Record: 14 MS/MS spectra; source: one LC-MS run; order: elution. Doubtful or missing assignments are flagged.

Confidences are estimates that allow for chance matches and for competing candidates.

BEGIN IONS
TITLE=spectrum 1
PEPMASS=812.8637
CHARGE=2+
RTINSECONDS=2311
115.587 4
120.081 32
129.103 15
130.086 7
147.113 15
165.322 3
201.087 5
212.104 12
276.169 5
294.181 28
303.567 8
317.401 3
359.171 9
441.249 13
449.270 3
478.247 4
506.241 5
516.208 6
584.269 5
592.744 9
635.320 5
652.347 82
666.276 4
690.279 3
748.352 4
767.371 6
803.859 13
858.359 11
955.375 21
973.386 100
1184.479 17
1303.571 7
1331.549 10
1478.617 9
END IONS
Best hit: EAAADREDDPNFFK
Confidence: almost certain, 99%
Elemental formula: C70H101N19O26
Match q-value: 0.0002
Fragment assignments: Imm-F = 120.081; y1-H2O = 129.103; y1-NH3 = 130.086; y1 = 147.113; b2 = 201.087; internal-PN = 212.104; y2-H2O = 276.169; y2 = 294.181; internal-PNF = 359.171; y3 = 441.249; internal-PNFF = 506.241; internal-DRED = 516.208; y9^2 = 584.269; b11^2 = 592.744; y5-NH3 = 635.320; y5 = 652.347; b12^2 = 666.276; y6 = 767.371; precursor-H2O^2 = 803.859; b8 = 858.359; b9-H2O = 955.375; b9 = 973.386; b11 = 1184.479; b12 = 1331.549; b13 = 1478.617

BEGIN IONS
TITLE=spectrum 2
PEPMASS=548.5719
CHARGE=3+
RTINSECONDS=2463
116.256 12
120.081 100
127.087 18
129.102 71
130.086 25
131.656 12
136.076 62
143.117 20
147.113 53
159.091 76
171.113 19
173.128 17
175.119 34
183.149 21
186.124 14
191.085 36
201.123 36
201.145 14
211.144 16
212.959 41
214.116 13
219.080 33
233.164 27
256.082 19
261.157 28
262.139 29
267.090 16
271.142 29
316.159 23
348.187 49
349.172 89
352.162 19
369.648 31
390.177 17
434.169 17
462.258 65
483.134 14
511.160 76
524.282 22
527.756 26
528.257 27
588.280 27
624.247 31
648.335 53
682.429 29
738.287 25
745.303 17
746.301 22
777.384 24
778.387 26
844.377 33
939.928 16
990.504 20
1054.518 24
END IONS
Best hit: M(+15.99)HED(-18.01)INEEWISDK
Confidence: about even, 45%
Runners-up: M(+15.99)HE(-18.01)DINEEWISDK [less likely, 30%]
Same sequence; the site is what is uncertain.
Fragment assignments, assuming the first: y1-H2O = 129.102; y1-NH3 = 130.086; y1 = 147.113; Imm-W = 159.091; b4^2 = 256.082; y2 = 262.139; b2-H2O = 267.090; y5-NH3^2 = 316.159; y3 = 349.172; b6^2 = 369.648; b7^2 = 434.169; y4 = 462.258; b4 = 511.160; b5 = 624.247; y5 = 648.335; b6 = 738.287; y6 = 777.384

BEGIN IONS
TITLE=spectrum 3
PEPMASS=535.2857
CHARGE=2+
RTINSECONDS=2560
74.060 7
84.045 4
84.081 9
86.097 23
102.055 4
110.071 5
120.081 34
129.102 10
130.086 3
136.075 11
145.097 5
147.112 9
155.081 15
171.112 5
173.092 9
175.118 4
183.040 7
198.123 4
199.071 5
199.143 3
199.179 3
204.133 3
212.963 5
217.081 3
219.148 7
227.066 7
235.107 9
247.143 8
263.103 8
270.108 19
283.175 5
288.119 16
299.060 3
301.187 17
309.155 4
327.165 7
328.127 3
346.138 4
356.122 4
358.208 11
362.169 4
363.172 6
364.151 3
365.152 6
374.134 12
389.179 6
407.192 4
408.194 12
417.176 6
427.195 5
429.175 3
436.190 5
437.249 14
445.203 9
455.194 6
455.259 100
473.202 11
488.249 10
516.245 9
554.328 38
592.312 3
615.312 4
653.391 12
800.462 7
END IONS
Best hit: ATD(-18.01)FVVPGPGK
Confidence: more likely than not, 70%
Runners-up: AT(-18.01)DFVVPGPGK [less likely, 20%]
Same sequence; the site is what is uncertain.
From protein: Isocitrate dehydrogenase [NADP] cytoplasmic (IDH1, Q9XSG3)
Location: 141-151
Fragment assignments, assuming the first: Imm-T = 74.060; Imm-K-NH3 = 84.081; Imm-F = 120.081; y1-H2O = 129.102; y1-NH3 = 130.086; a2 = 145.097; y1 = 147.112; b2-H2O = 155.081; b2 = 173.092; internal-TD(-18.01) = 199.071; internal-VV = 199.143; y2 = 204.133; internal-FV-CO = 219.148; internal-FV = 247.143; b3 = 270.108; y3-H2O = 283.175; y3 = 301.187; internal-PGPG = 309.155; internal-TD(-18.01)F-H2O = 328.127; internal-TD(-18.01)F = 346.138; y4 = 358.208; a4 = 389.179; b4 = 417.176; internal-TD(-18.01)FV = 445.203; y5 = 455.259; a5 = 488.249; b5 = 516.245; y6 = 554.328; b6 = 615.312; y7 = 653.391; y8 = 800.462

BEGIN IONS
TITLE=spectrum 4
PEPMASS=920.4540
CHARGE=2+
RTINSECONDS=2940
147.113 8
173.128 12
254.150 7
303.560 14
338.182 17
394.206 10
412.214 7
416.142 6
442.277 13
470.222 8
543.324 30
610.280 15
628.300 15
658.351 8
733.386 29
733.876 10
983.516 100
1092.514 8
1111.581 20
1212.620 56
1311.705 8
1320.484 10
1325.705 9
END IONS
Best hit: TDTGPGVTQPEVDTPLGR
Confidence: highly likely, 90%
Elemental formula: C77H126N22O30
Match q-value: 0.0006
From protein: Carboxylic ester hydrolase (CES3, F1MI11)
Location: 28-45
Fragment assignments: internal-PGV = 254.150; y4 = 442.277; y5 = 543.324; b7-H2O = 610.280; b7 = 628.300; y6 = 658.351; y14^2 = 733.386; y9 = 983.516; y10 = 1111.581; y11 = 1212.620; y12 = 1311.705

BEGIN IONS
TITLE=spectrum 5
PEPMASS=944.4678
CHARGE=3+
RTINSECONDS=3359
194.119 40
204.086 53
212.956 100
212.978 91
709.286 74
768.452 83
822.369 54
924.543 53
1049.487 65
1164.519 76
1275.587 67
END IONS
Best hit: KIQELGVGVQEEEVQDGGLIDNM(+15.99)DAK isolated at M+1
Confidence: about even, 60%
Fragment assignments: y6 = 709.286; b7 = 768.452; y7 = 822.369; b9 = 924.543; y10 = 1049.487; y11 = 1164.519

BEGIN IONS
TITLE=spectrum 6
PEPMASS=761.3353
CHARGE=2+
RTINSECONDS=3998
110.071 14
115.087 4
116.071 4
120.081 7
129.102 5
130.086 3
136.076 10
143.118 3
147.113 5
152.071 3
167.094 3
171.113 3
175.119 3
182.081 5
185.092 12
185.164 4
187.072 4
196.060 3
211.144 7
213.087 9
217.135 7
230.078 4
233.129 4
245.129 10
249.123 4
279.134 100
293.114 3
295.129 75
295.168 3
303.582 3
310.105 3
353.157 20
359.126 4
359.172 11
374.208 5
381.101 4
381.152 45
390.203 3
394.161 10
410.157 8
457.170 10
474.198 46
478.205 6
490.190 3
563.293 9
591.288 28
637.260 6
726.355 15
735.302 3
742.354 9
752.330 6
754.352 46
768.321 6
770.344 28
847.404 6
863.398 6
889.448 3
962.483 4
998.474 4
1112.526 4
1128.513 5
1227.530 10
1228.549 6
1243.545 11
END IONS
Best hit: DAGHPLYPFNDP(+15.99)Y
Confidence: less likely, 35%
Runners-up: DAGHPLYP(+15.99)FNDPY [less likely, 30%]
Same sequence; the site is what is uncertain.
Fragment assignments, assuming the first: Imm-H = 110.071; Imm-F = 120.081; Imm-Y = 136.076; y1 = 182.081; b2 = 187.072; y2 = 295.129; a4 = 353.157; internal-PFN = 359.172; internal-PLY = 374.208; b4 = 381.152; y3 = 410.157; internal-PFND = 474.198; b5 = 478.205; a6 = 563.293; b6 = 591.288; a7 = 726.355; precursor-H2O^2 = 752.330; b7 = 754.352; y6 = 768.321; b9 = 998.474; b10 = 1112.526

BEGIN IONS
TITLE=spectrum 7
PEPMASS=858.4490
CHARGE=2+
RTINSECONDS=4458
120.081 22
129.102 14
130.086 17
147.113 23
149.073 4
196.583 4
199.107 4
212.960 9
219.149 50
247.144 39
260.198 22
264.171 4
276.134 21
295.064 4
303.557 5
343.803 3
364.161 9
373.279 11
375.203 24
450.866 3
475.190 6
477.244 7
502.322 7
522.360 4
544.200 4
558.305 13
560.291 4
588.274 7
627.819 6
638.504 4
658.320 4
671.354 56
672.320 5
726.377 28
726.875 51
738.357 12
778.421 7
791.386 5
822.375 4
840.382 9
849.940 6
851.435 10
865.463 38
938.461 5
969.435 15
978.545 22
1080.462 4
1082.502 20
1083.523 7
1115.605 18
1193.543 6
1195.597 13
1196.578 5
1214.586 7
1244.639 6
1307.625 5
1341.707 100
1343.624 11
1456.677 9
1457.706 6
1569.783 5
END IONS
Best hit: VFQPEHISFEELLK
Confidence: almost certain, 99%
Elemental formula: C81H122N18O23
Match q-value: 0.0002
From protein: Mitochondrial peptide methionine sulfoxide reductase (MSRA, P54149)
Location: 120-133
Fragment assignments: Imm-F = 120.081; y1-H2O = 129.102; y1-NH3 = 130.086; y1 = 147.113; a2 = 219.149; b2 = 247.144; y2 = 260.198; internal-FQ = 276.134; internal-PEH = 364.161; y3 = 373.279; b3 = 375.203; internal-PEHI = 477.244; y4 = 502.322; y9^2 = 558.305; y11^2 = 671.354; b11^2 = 672.320; y12-H2O^2 = 726.377; y12-NH3^2 = 726.875; b6 = 738.357; y6 = 778.421; precursor-NH3^2 = 849.940; b7 = 851.435; y7 = 865.463; b8 = 938.461; y8 = 978.545; y9 = 1115.605; b10-H2O = 1196.578; b10 = 1214.586; y10 = 1244.639; y11 = 1341.707; b11 = 1343.624; b13 = 1569.783

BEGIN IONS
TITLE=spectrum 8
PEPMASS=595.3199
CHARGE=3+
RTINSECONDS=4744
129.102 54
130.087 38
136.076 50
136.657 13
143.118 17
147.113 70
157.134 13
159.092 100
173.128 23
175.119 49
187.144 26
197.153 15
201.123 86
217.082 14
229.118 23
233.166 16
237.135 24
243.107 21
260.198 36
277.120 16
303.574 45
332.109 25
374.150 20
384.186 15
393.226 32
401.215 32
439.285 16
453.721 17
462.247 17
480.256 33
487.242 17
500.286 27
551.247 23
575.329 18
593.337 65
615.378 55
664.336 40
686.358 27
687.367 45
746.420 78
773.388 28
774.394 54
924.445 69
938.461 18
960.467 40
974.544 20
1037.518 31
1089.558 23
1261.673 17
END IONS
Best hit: HVGVSLTDDLMNQLLK isolated at M+1
Confidence: almost certain, 99%
Elemental formula: C77H131N21O25S
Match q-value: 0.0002
From protein: FAST kinase domains 5 (FASTKD5, A0A3Q1MAU4)
Location: 670-685
Fragment assignments: y1-H2O = 129.102; y1-NH3 = 130.087; y1 = 147.113; y3^2 = 187.144; b2 = 237.135; y2 = 260.198; internal-TDD = 332.109; internal-MNQ = 374.150; b4 = 393.226; b9-H2O^2 = 453.721; b5-H2O = 462.247; b5 = 480.256; b6-H2O = 575.329; b6 = 593.337; y5 = 615.378; y6 = 746.420; b9 = 924.445; y8 = 974.544; b10 = 1037.518; y9 = 1089.558

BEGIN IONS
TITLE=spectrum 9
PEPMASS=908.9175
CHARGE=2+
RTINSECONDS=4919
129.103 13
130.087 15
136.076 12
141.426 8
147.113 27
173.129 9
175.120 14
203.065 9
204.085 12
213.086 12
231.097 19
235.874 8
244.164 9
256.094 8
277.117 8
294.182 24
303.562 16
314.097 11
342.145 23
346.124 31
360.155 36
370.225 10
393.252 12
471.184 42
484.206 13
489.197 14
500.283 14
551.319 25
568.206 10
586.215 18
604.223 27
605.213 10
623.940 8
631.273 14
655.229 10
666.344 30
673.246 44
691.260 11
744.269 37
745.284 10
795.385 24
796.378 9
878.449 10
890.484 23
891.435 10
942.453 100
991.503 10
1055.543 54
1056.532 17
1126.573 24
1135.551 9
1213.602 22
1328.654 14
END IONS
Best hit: EFT(-18.01)EDSAIFEDGTVFK
Confidence: more likely than not, 80%
Fragment assignments: y1-H2O = 129.103; y1-NH3 = 130.087; y1 = 147.113; internal-DS = 203.065; internal-T(-18.01)E = 213.086; b2 = 277.117; y2 = 294.182; b3-H2O = 342.145; b3 = 360.155; y3 = 393.252; b4-H2O = 471.184; b4 = 489.197; y5 = 551.319; b5-H2O = 586.215; b5 = 604.223; y6 = 666.344; b6-H2O = 673.246; b6 = 691.260; b7-H2O = 744.269; y7 = 795.385; y8 = 942.453; y9 = 1055.543; y10 = 1126.573; y11 = 1213.602; y12 = 1328.654

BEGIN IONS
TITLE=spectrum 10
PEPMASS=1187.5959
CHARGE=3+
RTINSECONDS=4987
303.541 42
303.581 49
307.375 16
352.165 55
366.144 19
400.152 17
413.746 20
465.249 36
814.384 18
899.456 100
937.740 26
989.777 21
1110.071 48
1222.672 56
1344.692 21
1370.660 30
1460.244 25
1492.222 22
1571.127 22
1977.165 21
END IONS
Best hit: GFFLLSGVYDLEPIM(+15.99)HTSENAPLLPALEDAQR isolated at M+1
Confidence: less likely, 35%
Runners-up: GFFLLSGVYDLEPIM(+15.99)HTSEN(+0.98)APLLPALEDAQR [less likely, 20%]
The extra dalton could be deamidation or an isotope peak.
Fragment assignments, assuming the first: b3 = 352.165; b4 = 465.249; y8 = 899.456; y11 = 1222.672

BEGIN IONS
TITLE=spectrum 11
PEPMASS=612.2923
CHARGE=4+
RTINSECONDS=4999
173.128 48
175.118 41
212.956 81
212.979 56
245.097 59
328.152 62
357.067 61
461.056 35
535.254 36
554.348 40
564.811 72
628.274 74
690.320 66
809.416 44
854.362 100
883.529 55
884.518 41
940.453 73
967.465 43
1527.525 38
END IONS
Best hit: HDFDLPELVTTMLNFHGSESR isolated at M+1
Confidence: highly likely, 90%
Elemental formula: C107H161N29O35S
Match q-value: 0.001
From protein: L-threonine 3-dehydrogenase, mitochondrial (TDH, Q2KIR8)
Location: 348-368
Fragment assignments: y1 = 175.118; y5 = 535.254; b5 = 628.274; y12^2 = 690.320; b7 = 854.362; b8 = 967.465

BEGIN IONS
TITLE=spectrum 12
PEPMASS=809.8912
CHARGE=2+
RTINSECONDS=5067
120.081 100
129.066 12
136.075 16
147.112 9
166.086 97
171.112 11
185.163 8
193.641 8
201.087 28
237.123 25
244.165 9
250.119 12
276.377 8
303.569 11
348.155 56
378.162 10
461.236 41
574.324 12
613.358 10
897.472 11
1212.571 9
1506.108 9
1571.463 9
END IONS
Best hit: AEFLIFM(+15.99)NTELGAF
Confidence: almost certain, 99%
Elemental formula: C76H111N15O22S
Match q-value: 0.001
From protein: Protein S100 (S100A11, A0ABI0NLF3)
Location: 76-89
Fragment assignments: Imm-F = 120.081; internal-GA = 129.066; y1 = 166.086; internal-LG = 171.112; b2 = 201.087; y2 = 237.123; b3 = 348.155; b4 = 461.236; b5 = 574.324

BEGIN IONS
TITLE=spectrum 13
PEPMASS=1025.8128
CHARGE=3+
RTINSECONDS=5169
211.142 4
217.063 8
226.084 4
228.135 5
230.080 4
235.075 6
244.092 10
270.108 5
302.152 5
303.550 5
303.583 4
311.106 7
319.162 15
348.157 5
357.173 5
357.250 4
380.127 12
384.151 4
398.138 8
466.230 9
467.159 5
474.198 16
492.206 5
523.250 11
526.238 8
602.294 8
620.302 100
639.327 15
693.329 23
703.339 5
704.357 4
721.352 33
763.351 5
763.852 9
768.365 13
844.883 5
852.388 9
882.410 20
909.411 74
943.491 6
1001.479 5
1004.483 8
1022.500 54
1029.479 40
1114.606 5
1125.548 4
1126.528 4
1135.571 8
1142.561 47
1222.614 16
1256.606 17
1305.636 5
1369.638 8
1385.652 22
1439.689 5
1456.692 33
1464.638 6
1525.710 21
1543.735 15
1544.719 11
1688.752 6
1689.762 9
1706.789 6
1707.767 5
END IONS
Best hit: (+27.99)-GVFHGIENFINEASYM(+15.99)SILGMTPGFGDK
Confidence: about even, 55%
Fragment assignments: internal-M(+15.99)S-H2O = 217.063; internal-EN-H2O = 226.084; internal-IN = 228.135; internal-M(+15.99)S = 235.075; internal-EN = 244.092; internal-LGM = 302.152; internal-YM(+15.99) = 311.106; y3 = 319.162; internal-M(+15.99)SI = 348.157; internal-SYM(+15.99)-H2O = 380.127; internal-SYM(+15.99) = 398.138; y4 = 466.230; internal-PGFGD = 474.198; y5 = 523.250; b5 = 526.238; y6-H2O = 602.294; y6 = 620.302; b6 = 639.327; b12^2 = 693.329; y7-H2O = 703.339; y7 = 721.352; b14-H2O^2 = 763.351; b14-NH3^2 = 763.852; b7 = 768.365; b15-H2O^2 = 844.883; y8 = 852.388; b8 = 882.410; y9 = 909.411; a9 = 1001.479; y10-H2O = 1004.483; y10 = 1022.500; b9 = 1029.479; b10-NH3 = 1125.548; y11 = 1135.571; b10 = 1142.561; y12 = 1222.614; b11 = 1256.606; y13 = 1369.638; b12 = 1385.652; b13 = 1456.692; b14-H2O = 1525.710; b14 = 1543.735; b15-H2O = 1688.752; b15-NH3 = 1689.762; b15 = 1706.789

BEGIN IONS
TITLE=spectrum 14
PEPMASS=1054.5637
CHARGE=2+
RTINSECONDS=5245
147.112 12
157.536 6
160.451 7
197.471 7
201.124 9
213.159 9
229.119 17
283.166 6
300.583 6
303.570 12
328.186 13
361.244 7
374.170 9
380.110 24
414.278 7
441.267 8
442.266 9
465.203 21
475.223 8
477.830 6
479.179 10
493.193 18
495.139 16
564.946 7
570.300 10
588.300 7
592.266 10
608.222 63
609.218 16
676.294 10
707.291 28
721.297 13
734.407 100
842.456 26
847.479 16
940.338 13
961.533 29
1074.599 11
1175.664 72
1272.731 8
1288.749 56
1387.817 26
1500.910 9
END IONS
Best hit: LC(+47.98)DLDLVITLNIPFETLK
Confidence: highly likely, 85%
Elemental formula: C95H158N20O31S
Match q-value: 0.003
From protein: Adenylate kinase 4, mitochondrial (AK4, Q0VCP1)
Location: 103-120
Fragment assignments: y1 = 147.112; internal-DL-CO = 201.124; internal-LV = 213.159; internal-DL = 229.119; internal-DLV = 328.186; y3 = 361.244; internal-PFE = 374.170; b3 = 380.110; internal-LDLV = 441.267; internal-ITLN = 442.266; a4 = 465.203; b4 = 493.193; internal-C(+47.98)DLD = 495.139; internal-PFETL = 588.300; b5 = 608.222; y6 = 734.407; y8 = 961.533; y10 = 1175.664; y11 = 1288.749; y12 = 1387.817; y13 = 1500.910

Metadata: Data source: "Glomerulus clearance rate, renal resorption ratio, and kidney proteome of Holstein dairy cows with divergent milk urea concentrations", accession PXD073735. organism=Bos taurus. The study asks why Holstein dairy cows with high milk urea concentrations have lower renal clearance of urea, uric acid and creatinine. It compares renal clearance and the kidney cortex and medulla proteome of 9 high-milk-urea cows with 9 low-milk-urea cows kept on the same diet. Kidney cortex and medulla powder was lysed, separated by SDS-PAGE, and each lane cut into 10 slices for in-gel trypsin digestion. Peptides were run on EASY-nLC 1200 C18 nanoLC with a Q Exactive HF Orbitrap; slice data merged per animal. The sample: strain: German Holstein; material: kidney cortex and medulla; medium: total mixed ration, 15% crude protein. Enzyme: trypsin. The instrument was Q Exactive HF.